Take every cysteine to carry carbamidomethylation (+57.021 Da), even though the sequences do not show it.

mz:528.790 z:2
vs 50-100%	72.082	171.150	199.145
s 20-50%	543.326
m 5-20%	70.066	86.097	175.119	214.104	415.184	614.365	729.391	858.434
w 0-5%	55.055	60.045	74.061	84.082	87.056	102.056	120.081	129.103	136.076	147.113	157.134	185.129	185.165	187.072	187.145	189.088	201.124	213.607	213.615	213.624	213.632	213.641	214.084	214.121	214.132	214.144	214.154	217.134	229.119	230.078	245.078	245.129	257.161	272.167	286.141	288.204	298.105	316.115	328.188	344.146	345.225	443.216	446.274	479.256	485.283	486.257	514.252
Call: VVEDAPTGIR (confidence 0.99)
Mods: none
Formula: C45H77N13O16
Intensity explained: 86%
Bonds covered: 9 of 9
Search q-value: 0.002
Protein: Probable phosphatase HAD1 (HAD1, J9VX38)
Peak assignments:
| m/z | ion |
|---|---|
| 70.066 | imm(P) |
| 72.082 | imm(V) |
| 74.061 | imm(T) |
| 86.097 | imm(L/I) |
| 102.056 | imm(E) |
| 171.150 | a2 |
| 175.119 | y1 |
| 187.072 | DA internal |
| 199.145 | b2 |
| 201.124 | VE-28 internal |
| 229.119 | VE internal |
| 245.078 | ED internal |
| 272.167 | y5^2 |
| 288.204 | y2 |
| 298.105 | EDA-18 internal |
| 316.115 | EDA internal |
| 328.188 | b3 |
| 344.146 | VED internal |
| 345.225 | y3 |
| 415.184 | VEDA internal |
| 443.216 | b4 |
| 446.274 | y4 |
| 479.256 | y9^2 |
| 486.257 | a5 |
| 514.252 | b5 |
| 543.326 | y5 |
| 614.365 | y6 |
| 729.391 | y7 |
| 858.434 | y8 |

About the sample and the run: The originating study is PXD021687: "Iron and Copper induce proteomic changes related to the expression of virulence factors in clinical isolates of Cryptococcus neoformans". The sample was sourced from Cryptococcus neoformans VNI. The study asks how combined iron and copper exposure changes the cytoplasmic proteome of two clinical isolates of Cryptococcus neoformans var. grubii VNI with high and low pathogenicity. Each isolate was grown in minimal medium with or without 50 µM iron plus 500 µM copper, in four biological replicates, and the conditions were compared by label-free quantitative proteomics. Proteins were subjected to digestion with trypsin. The peptides were measured on Q Exactive HF.